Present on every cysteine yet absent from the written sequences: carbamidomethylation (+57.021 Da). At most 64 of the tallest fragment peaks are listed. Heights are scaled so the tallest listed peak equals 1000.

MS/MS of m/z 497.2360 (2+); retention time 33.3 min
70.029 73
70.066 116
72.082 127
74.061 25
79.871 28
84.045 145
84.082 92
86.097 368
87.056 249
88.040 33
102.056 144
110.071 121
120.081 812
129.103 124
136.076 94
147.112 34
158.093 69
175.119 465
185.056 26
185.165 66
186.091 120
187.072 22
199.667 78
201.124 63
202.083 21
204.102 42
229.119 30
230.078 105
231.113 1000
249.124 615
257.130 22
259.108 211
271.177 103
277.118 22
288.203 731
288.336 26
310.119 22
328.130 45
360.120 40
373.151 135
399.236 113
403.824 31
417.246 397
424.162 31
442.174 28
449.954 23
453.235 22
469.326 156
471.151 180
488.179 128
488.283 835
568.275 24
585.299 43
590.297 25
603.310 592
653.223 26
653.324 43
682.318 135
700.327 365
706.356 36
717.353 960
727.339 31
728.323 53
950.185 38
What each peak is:
y1: 175.12
y2: 288.20
y3: 417.25
y4: 488.28
y5: 603.31
y6: 717.35
b2: 277.12
y1-NH3: 158.09
y2-NH3: 271.18
y3-H2O: 399.24
y5-H2O: 585.30
y6-NH3: 700.33
b2-H2O: 259.11
b3-H2O: 373.15
b4-H2O: 488.18
a1: 102.06
a2: 249.12
int DA: 187.07
int ND-CO: 202.08
int ND: 230.08
immonium E-H2O: 84.05
immonium L/I: 86.10
immonium N: 87.06
immonium D: 88.04
immonium F: 120.08
Best hit: EFNDAELR
Probability correct: 99%
Mods: none | Elemental formula: C42H64N12O16 | Error: +1.1 ppm | Matched intensity: 70% | Cleavages seen: 6 of 7 | Observed mass: 992.457 Da | Order taken from the database: E1-F2

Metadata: Species: Schistosoma mansoni. Recorded for this sample: material: esophageal fragment; time: adult, 45 days after mouse infection. Peptides were generated by digestion with trypsin.